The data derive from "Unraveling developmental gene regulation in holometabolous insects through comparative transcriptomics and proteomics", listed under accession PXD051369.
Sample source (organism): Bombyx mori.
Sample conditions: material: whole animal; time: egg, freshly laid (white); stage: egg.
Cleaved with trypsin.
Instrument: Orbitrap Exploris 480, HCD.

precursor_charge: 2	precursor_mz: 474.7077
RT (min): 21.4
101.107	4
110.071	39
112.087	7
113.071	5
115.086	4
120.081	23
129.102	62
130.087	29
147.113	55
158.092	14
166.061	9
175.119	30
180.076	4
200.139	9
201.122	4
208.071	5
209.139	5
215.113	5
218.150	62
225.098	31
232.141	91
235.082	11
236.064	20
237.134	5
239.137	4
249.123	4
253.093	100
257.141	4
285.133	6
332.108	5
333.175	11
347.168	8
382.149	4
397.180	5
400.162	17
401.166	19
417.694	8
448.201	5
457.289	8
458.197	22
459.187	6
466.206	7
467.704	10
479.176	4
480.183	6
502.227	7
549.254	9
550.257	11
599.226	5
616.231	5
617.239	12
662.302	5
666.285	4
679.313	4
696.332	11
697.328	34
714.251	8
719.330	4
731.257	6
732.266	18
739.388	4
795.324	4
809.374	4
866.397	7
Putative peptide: DHFTDDAK, 99%
PTMs: none
Formula: C40H57N11O16
Monoisotopic mass: 947.3985 Da
Explained intensity: 55%
Bonds covered: 6 of 7
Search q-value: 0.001
Organism: Bombyx mori
Precursor neutral mass: 947.401 Da
Specificity: one end was not made by the enzyme
Peak annotations: 147.113 -> y1 +K, 218.150 -> y2 +A, 333.175 -> y3 +D, 448.201 -> y4 +D, 549.254 -> y5 +T, 696.332 -> y6 +F, 253.093 -> b2 +DH, 400.162 -> b3 +F, 616.231 -> b5 +TD, 731.257 -> b6 +D, 129.102 -> y1-H2O, 130.087 -> y1-NH3, 200.139 -> y2-H2O, 201.122 -> y2-NH3, 235.082 -> b2-H2O, 382.149 -> b3-H2O, 225.098 -> a2, 249.123 -> int. FT, 257.141 -> int. HF-CO, 285.133 -> int. HF, 332.108 -> int. TDD, 479.176 -> int. FTDD, 101.107 -> immonium K, 110.071 -> immonium H, 120.081 -> immonium F